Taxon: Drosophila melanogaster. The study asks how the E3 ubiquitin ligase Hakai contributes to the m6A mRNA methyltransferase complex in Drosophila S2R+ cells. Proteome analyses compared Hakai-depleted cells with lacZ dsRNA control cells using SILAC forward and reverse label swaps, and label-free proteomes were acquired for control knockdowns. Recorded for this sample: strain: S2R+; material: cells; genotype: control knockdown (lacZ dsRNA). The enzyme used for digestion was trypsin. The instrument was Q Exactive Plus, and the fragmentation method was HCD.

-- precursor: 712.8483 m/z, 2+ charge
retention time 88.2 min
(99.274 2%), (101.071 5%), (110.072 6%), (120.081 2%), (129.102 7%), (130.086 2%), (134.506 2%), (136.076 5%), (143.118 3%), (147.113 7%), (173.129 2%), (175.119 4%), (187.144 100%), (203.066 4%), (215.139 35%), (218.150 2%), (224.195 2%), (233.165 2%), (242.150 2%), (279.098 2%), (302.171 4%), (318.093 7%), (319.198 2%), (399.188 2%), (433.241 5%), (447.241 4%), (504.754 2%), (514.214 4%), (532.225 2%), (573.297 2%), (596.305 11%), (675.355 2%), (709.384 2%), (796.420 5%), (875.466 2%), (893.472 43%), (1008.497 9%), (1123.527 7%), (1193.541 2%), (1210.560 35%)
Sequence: TLSDDPSIYNTAK - 99%
Modified residues: none; Calculated monoisotopic mass: 1423.6831 Da; Precursor error: -0.7 ppm; Explained intensity: 89%; Backbone bonds with an ion: 11 of 12; Residues whose order the peaks leave open: T1-L2
Ions assigned: y1 +K = 147.113, y2 +A = 218.150, y3 +T = 319.198, y4 +N = 433.241, y5 +Y = 596.305, y6 +I = 709.384, y7 +S = 796.420, y8 +P = 893.472, y8 2+ = 447.241, y9 +D = 1008.497, y9 2+ = 504.754, y10 +D = 1123.527, y11 +S = 1210.560, b2 +TL = 215.139, b3 +S = 302.171, b5 +DD = 532.225, y1-H2O = 129.102, y1-NH3 = 130.086, y8-H2O = 875.466, y11-NH3 = 1193.541, b4-H2O = 399.188, b5-H2O = 514.214, a2 = 187.144, int. SD = 203.066, int. SDD = 318.093, imm Y = 136.076